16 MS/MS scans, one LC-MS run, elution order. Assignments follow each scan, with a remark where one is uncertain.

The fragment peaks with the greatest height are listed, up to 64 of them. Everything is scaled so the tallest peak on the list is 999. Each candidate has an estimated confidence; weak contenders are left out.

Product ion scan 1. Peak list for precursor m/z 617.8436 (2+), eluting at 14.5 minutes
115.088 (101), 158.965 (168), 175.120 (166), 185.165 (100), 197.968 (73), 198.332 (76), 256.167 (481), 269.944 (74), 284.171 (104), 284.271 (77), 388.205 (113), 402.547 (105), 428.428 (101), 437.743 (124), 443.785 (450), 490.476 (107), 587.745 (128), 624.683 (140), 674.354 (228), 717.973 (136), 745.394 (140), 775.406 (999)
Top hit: no reliable match

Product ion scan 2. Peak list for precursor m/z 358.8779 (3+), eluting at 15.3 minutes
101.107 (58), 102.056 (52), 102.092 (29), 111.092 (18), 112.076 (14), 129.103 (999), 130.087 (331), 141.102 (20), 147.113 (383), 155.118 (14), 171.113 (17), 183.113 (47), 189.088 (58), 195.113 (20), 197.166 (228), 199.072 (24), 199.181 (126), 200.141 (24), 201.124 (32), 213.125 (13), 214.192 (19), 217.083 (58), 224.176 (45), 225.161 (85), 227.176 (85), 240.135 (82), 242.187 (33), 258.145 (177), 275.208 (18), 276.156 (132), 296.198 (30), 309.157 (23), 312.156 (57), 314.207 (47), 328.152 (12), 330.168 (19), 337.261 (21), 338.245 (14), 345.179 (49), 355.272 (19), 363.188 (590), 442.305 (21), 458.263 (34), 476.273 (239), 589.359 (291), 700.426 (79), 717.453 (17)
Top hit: IRESILSEK (prob. 0.40); IRESILESK (prob. 0.35)
Two adjacent residues could be the other way round.
Assigned peaks, assuming the first: y1 = 147.11; y2 = 276.16; y3 = 363.19; y4 = 476.27; y5 = 589.36; y1-H2O = 129.10; y1-NH3 = 130.09; y2-H2O = 258.15; y3-H2O = 345.18; y4-H2O = 458.26; internal SI-H2O = 183.11; internal ES-CO = 189.09; internal ES-H2O = 199.07; internal IL-CO = 199.18; internal SI = 201.12; internal ES = 217.08; internal IL = 227.18; internal SIL-H2O = 296.20; internal ESI-H2O = 312.16; internal SIL = 314.21; internal ESI = 330.17; immonium K = 101.11; immonium E = 102.06

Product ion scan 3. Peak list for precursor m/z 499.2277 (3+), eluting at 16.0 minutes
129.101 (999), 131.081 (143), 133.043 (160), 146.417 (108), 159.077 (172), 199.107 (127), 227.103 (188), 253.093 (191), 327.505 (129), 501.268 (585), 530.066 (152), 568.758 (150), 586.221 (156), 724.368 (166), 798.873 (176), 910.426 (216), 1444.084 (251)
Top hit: TGNSPETC[Carbamidomethyl]SVC[Carbamidomethyl]RK (prob. 0.90)
Assigned peaks: y7 = 910.43; y9 2+ = 568.76; b2 = 159.08; y1-H2O = 129.10; a2 = 131.08; immonium C(cam) = 133.04

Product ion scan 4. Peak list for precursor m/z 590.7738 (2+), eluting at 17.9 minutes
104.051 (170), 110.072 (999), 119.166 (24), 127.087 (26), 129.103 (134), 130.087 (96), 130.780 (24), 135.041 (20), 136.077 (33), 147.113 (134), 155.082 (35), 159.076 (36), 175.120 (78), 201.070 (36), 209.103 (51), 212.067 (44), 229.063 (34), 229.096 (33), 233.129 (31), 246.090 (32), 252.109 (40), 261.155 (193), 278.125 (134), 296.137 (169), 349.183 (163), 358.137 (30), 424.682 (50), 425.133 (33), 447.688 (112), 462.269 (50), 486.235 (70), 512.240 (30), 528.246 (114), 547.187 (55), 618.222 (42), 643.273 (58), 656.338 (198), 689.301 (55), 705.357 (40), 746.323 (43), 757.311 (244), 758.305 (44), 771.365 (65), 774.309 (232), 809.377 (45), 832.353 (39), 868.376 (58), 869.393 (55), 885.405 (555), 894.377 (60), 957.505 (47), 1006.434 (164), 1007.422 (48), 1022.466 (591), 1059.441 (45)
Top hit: no confident match

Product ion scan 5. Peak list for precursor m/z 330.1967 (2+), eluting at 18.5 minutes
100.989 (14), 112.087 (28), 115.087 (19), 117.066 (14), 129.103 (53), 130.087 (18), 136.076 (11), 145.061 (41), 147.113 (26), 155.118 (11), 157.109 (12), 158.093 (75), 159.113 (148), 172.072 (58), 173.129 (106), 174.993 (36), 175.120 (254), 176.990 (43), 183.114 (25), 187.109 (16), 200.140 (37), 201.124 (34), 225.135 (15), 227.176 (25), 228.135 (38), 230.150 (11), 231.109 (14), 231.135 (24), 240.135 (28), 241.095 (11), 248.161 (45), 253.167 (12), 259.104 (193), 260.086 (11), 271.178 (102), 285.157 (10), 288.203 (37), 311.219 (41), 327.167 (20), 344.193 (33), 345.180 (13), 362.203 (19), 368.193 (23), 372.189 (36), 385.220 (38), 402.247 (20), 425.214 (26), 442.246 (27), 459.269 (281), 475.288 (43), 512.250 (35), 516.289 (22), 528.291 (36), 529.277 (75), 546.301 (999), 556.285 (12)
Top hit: not identified

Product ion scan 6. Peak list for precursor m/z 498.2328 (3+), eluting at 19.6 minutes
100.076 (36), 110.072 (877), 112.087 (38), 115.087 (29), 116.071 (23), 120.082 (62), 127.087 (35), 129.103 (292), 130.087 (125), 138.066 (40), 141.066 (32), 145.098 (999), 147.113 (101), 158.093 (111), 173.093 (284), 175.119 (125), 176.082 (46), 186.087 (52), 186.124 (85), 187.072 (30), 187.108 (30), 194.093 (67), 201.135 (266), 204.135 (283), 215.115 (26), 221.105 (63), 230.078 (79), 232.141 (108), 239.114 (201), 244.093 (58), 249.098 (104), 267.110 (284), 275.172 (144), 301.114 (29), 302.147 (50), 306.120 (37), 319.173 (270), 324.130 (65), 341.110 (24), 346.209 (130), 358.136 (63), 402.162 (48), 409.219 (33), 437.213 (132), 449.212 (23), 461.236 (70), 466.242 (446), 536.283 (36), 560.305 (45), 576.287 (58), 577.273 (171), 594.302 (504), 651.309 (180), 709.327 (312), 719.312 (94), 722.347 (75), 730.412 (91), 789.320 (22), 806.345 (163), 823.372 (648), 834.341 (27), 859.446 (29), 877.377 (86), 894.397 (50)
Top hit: no peptide assigned
Seems to contain ions of: HEGIVDAAGK (2+), giving y1 = 147.11; y2 = 204.14; b2 = 267.11; y3 = 275.17; b3 = 324.13; y4 = 346.21; b4 = 437.21; y5 = 461.24; b5 = 536.28; y6 = 560.31; b6 = 651.31; b7 = 722.35; y8 = 730.41

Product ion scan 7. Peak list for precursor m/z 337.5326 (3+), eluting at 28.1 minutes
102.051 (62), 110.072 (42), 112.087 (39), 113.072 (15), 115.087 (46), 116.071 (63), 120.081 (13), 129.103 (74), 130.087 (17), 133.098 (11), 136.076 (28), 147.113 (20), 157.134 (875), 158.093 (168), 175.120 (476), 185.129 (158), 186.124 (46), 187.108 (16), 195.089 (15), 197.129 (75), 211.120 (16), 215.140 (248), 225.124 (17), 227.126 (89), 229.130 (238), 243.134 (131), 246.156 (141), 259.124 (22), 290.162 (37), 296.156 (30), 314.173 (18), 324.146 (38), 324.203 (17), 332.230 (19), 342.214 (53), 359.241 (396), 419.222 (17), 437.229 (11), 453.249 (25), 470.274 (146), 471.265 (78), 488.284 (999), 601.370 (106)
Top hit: unknown

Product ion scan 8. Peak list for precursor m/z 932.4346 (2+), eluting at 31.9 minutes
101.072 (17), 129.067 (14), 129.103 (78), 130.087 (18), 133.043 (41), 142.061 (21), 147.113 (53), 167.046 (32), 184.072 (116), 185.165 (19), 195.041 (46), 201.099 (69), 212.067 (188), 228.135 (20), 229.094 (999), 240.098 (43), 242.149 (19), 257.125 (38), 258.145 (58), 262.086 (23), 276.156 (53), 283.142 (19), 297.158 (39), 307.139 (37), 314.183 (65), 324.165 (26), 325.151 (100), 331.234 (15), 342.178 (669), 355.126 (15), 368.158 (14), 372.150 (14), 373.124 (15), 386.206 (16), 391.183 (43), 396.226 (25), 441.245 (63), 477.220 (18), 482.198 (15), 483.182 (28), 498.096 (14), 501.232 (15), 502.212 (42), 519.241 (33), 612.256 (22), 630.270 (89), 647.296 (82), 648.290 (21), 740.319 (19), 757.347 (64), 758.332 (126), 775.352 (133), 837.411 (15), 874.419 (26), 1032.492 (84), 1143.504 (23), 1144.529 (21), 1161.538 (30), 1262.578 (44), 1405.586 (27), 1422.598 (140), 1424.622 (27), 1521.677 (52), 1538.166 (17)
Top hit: NNLVC[Carbamidomethyl]TETGVQQQDEK selected as M+1 (prob. 0.90)
Assigned peaks: y1 = 147.11; y2 = 276.16; y3 = 391.18; y4 = 519.24; y5 = 647.30; y6 = 775.35; y7 = 874.42; y9 = 1032.49; y10 = 1161.54; y11 = 1262.58; y12 = 1422.60; y13 = 1521.68; b2 = 229.09; b3 = 342.18; b4 = 441.25; y1-H2O = 129.10; y1-NH3 = 130.09; y2-H2O = 258.15; y4-H2O = 501.23; y4-NH3 = 502.21; y5-NH3 = 630.27; y6-H2O = 757.35; y6-NH3 = 758.33; y10-NH3 = 1144.53; y12-NH3 = 1405.59; b2-NH3 = 212.07; b3-H2O = 324.17; b3-NH3 = 325.15; a2 = 201.10; a3 = 314.18; internal NL = 228.14; internal QQ = 257.13; internal C[Carbamidomethyl]T = 262.09; internal QQD = 372.15; internal TGVQ = 386.21; immonium Q = 101.07; immonium C(cam) = 133.04

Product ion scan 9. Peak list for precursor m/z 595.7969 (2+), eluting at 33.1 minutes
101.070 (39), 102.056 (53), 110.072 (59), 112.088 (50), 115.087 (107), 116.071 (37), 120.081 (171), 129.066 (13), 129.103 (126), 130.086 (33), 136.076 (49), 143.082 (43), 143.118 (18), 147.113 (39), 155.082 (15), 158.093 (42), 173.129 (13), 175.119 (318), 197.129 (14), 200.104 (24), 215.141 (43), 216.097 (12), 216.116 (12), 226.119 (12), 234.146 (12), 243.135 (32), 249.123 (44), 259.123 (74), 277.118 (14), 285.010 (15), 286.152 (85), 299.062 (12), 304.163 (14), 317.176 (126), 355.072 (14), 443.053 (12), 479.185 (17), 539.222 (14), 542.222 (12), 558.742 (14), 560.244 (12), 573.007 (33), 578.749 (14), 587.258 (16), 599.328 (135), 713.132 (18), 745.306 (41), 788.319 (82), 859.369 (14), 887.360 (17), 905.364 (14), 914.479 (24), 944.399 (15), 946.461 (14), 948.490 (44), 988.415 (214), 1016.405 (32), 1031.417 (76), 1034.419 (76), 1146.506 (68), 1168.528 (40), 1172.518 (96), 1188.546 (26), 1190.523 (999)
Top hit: FEDSLPAQQR (prob. 0.40)
Assigned peaks: y1 = 175.12; y5 = 599.33; y8 = 914.48; b2 = 277.12; b4 = 479.19; y1-NH3 = 158.09; y2-NH3 = 286.15; a2 = 249.12; immonium Q = 101.07; immonium E = 102.06; immonium R-NH3 = 112.09; immonium F = 120.08

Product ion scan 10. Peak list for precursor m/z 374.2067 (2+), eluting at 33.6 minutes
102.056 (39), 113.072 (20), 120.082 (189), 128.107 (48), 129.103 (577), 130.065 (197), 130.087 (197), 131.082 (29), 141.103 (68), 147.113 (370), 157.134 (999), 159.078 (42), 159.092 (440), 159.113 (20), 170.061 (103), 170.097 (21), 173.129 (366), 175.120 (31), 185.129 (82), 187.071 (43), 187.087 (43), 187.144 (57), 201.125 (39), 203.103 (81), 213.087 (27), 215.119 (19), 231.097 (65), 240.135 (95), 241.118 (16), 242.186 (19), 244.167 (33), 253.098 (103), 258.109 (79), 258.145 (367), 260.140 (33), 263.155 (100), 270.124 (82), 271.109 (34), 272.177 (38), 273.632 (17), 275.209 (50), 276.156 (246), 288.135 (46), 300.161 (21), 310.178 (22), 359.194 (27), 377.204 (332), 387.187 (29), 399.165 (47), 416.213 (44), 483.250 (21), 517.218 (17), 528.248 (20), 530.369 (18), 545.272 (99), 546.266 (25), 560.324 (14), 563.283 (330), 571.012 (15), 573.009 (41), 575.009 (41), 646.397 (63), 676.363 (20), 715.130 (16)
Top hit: not identified

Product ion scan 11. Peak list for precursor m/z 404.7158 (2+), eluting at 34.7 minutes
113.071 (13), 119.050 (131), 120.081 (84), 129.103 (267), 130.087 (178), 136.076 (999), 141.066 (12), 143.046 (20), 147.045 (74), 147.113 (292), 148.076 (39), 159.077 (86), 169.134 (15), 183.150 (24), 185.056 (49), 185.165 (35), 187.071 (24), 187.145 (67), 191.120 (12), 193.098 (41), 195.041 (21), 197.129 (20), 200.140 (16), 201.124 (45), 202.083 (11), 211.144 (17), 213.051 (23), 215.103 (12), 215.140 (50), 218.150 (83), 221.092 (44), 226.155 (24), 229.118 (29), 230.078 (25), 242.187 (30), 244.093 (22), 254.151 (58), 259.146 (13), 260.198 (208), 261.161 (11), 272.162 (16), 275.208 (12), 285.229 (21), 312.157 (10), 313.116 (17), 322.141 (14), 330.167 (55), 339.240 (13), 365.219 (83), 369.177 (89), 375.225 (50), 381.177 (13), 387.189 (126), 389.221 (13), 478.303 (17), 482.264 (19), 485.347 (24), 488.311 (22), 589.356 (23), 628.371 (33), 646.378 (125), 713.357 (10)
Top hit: DNTLFAK (prob. 0.90)
Assigned peaks: y1 = 147.11; y2 = 218.15; y3 = 365.22; y4 = 478.30; b2 = 230.08; y1-H2O = 129.10; y1-NH3 = 130.09; y2-H2O = 200.14; y2-NH3 = 201.12; b2-NH3 = 213.05; b3-H2O = 313.12; a2 = 202.08; immonium F = 120.08
Further peaks fit a co-eluting peptide: YGTLDIK (2+), giving b2 = 221.09; y2 = 260.20; b3 = 322.14; y3 = 375.23; y4 = 488.31; y5 = 589.36; y6 = 646.38

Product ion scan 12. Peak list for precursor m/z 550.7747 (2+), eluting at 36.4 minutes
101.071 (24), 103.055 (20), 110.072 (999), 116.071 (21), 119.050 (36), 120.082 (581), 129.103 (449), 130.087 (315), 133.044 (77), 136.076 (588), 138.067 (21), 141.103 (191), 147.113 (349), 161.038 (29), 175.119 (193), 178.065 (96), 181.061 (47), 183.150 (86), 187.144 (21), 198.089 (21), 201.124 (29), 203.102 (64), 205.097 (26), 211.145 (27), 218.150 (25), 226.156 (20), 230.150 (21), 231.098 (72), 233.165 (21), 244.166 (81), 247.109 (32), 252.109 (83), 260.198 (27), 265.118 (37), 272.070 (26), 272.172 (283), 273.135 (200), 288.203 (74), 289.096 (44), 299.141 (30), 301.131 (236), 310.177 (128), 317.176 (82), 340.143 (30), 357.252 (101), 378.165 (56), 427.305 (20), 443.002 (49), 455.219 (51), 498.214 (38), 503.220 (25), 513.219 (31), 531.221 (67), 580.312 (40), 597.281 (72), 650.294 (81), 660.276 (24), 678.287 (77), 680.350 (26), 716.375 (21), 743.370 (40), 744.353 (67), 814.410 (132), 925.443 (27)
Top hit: HYTEFLYK (prob. 0.70)
Assigned peaks: y1 = 147.11; y2 = 310.18; b2 = 301.13; b4 = 531.22; b5 = 678.29; y1-H2O = 129.10; y1-NH3 = 130.09; b5-H2O = 660.28; a2 = 273.14; a5 = 650.29; internal TE-CO = 203.10; internal TE = 231.10; internal YT-H2O = 247.11; internal YT = 265.12; internal TEF = 378.17; immonium H = 110.07; immonium F = 120.08; immonium Y = 136.08
Further peaks fit a co-eluting peptide: HNM[Oxidation]VVFPLK (2+), giving b2 = 252.11; y2 = 260.20; y3 = 357.25; b4 = 498.21; b5 = 597.28; b6 = 744.35

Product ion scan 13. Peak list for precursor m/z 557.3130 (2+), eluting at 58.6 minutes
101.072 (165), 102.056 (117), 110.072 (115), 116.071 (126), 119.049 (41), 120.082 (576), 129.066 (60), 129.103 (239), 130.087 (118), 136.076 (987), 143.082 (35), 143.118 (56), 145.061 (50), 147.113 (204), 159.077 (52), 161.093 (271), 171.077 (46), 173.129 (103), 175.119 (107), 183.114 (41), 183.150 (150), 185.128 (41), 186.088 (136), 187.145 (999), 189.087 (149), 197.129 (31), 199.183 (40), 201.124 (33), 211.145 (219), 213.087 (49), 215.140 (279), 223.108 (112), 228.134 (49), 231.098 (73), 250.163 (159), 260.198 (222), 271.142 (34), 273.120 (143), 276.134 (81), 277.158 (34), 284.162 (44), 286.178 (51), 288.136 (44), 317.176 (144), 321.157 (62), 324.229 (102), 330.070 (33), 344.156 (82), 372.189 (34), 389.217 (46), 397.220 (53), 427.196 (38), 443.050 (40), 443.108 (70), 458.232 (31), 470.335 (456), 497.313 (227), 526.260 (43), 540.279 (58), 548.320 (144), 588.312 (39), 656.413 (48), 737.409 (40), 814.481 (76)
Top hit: none found

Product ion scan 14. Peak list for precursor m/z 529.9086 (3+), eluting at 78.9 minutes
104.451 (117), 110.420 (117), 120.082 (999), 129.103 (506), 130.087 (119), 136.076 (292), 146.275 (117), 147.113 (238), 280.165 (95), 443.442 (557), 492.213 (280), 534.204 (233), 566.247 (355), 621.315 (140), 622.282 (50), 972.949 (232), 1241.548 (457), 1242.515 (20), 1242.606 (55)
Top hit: no reliable match

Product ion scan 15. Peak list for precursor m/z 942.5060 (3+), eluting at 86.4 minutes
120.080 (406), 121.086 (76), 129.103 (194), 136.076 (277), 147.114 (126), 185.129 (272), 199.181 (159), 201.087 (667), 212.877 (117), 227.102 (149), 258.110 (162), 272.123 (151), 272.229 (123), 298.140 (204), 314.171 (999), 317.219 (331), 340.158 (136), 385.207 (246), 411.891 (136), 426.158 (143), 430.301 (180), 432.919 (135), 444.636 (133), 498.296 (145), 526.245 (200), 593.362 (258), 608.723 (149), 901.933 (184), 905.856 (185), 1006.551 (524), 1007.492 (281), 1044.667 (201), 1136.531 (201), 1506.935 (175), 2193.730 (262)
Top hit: none found
Seems to contain ions of: AELLAPAGNPEALDAAIAEGADAVYLGLK (3+), giving y1 = 147.11; b2 = 201.09; b3 = 314.17; y3 = 317.22; y4 = 430.30; y5 = 593.36; y10 = 1006.55

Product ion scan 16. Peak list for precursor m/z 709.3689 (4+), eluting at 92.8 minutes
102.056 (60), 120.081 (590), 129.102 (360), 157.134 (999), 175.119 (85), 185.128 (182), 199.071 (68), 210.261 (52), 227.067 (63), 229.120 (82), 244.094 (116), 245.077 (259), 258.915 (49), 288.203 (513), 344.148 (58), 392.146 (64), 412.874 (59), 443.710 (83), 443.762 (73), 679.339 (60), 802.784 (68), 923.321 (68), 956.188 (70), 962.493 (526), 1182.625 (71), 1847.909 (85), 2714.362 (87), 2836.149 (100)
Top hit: AIEDFIQDILDDIKKDPSVFEDIR (prob. 0.60)
Assigned peaks: y1 = 175.12; y2 = 288.20; y5 = 679.34; y8 = 962.49; b2 = 185.13; a2 = 157.13; internal ED-H2O = 227.07; internal DI = 229.12; internal QD = 244.09; internal ED = 245.08; internal LDD = 344.15; internal EDF = 392.15; immonium E = 102.06; immonium F = 120.08

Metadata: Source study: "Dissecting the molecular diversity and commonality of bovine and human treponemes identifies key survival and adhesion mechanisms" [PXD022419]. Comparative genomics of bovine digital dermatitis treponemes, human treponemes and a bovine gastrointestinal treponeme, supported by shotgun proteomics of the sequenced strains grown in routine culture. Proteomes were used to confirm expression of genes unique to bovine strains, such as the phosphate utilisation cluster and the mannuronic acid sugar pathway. Conditions of this sample: material: cell pellet. The digest was prepared with trypsin. The instrument was Q Exactive.